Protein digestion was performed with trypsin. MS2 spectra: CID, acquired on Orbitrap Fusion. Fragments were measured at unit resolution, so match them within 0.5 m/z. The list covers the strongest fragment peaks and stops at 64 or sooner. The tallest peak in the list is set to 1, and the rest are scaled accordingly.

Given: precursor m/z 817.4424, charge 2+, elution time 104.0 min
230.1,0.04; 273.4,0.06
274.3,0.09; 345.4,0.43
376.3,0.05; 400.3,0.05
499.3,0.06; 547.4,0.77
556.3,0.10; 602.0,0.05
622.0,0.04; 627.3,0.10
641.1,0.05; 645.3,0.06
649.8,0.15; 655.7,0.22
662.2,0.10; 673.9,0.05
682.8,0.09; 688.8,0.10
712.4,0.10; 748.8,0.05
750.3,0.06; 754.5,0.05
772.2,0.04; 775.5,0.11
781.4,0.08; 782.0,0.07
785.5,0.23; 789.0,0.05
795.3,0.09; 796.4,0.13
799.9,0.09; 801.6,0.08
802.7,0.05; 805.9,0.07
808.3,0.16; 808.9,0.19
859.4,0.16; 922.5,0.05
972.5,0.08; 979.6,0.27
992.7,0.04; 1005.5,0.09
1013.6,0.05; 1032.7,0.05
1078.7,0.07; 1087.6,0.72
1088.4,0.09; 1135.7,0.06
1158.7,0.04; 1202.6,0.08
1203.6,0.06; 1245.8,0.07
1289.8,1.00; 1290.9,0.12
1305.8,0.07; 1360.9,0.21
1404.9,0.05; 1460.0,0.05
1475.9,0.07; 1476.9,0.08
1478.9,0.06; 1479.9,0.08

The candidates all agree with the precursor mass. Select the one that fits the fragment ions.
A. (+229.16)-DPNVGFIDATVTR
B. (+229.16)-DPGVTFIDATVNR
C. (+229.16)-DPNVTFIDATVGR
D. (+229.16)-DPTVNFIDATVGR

(A)
b and y ions matched: 17 for A, 6 for B, 9 for C and 6 for D.

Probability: 99%
Explained peaks: y12 (1289.8), y5 (547.4), b8 (1087.6), b1 (345.4), y9 (979.6), b4 (655.7), parent-18(2+) (808.3), b6 (859.4), y12+i (1290.9), y7 (775.5), b3 (556.3), y6 (662.2), a4 (627.3), b5 (712.4), b7 (972.5), y10 (1078.7), y8 (922.5), b9 (1158.7)